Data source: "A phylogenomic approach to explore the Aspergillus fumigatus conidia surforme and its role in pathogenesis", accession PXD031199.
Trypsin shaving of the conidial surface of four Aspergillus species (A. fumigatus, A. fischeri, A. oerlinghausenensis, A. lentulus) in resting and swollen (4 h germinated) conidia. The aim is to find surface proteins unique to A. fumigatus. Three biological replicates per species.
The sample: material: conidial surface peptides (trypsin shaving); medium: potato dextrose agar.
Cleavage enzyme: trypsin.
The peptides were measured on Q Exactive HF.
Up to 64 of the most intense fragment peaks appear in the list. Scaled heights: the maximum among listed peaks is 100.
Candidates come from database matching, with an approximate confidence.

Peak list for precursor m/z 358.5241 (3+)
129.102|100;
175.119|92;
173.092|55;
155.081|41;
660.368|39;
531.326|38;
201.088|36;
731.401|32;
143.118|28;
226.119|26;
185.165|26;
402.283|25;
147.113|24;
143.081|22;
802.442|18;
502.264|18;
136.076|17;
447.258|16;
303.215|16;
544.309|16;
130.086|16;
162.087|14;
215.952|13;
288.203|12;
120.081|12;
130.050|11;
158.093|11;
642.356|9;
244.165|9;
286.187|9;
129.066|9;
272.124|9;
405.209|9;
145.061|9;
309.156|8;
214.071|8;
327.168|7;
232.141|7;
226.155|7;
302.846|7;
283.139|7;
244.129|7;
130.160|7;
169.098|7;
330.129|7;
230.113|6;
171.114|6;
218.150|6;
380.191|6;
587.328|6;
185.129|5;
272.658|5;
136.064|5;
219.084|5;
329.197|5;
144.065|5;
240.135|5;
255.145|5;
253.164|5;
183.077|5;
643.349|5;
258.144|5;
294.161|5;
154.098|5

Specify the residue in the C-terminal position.
Arginine, written R.

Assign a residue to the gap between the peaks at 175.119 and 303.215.
Observed 128.096, residue mass 128.095, matched to lysine (K).

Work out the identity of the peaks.
175.119	y1
660.368	y5
531.326	y4
731.401	y6
402.283	y3
143.081	b2
802.442	y7
303.215	y2
158.093	y1-NH3
642.356	y5-H2O
286.187	y2-NH3
272.124	b3
244.129	a3
330.129	int AEE

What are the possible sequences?
AAEAAEEVKR (99%)

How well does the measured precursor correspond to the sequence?
theoretical_mz=358.5244; error=-0.8 ppm.

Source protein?
Mating alpha-pheromone PpgA (IFM53868_06018, A0ABQ1AXN2, Aspergillus udagawae), residues 78 to 87; number of other genes with the same peptide: 4.

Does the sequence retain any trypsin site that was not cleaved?
Cleavage did not occur after K9; the total is 1.